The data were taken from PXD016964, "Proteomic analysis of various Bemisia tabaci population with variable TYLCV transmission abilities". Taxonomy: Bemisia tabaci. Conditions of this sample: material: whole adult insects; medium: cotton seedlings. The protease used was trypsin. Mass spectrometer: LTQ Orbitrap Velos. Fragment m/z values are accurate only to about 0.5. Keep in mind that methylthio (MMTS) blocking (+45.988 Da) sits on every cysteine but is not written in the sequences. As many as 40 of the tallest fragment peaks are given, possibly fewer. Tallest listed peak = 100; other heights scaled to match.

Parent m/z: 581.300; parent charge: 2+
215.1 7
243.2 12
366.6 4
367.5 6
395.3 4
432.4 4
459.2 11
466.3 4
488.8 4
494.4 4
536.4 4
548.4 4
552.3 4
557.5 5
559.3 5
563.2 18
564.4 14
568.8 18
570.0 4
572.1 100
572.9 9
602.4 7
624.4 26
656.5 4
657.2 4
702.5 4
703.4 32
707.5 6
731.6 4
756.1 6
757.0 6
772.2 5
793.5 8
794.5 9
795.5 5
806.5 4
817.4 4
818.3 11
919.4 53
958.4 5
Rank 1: LETDPNFGLR
Posterior probability: 0.90
Molecular formula: C51H80N14O17
Monoisotopic mass: 1160.5826 Da
Explained intensity: 51%
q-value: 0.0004
Source protein: SWI/SNF complex subunit SMARCC2 (BEMITA_LOCUS8196, A0A9P0ADF4)
Taxon: Bemisia tabaci
Observed mass: 1160.585 Da
Stretches of unproven order: L1-E2, P5-F7, G8-R10
Interpreted peaks: 215.1 a2; 243.2 b2; 459.2 b4; 572.1 parent-H2O++; 703.4 y6; 817.4 b7; 818.3 y7; 919.4 y8